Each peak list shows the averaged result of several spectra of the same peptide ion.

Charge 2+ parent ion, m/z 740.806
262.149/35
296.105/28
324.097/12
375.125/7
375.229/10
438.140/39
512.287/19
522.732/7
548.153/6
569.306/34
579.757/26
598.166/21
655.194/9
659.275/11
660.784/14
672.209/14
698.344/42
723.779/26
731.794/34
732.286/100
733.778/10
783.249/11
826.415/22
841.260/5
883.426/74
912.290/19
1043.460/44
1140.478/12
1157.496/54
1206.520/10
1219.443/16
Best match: C[Carbamidomethyl]YNC[Carbamidomethyl]GQEGHISR - confident
Modified residues: carbamidomethylation on C1 and carbamidomethylation on C4
Monoisotopic mass: 1479.5983 Da
Backbone bonds with an ion: 10 of 11
Stretches of unproven order: S11-R12
Interpreted peaks: 732.286 precursor-NH3++, 883.426 y8, 1157.496 y10, 1043.460 y9, 698.344 y6, 438.140 b3, 262.149 y2, 731.794 precursor-H2O++, 569.306 y5, 296.105 a2, 826.415 y7, 598.166 b4, 912.290 b7, 512.287 y4, 1219.443 b10, 660.784 y11++, 1140.478 y10-NH3, 324.097 b2, 783.249 b6, 375.229 y3, 655.194 b5

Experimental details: This sample is of Zea mays origin. Fragment ions were generated by CID.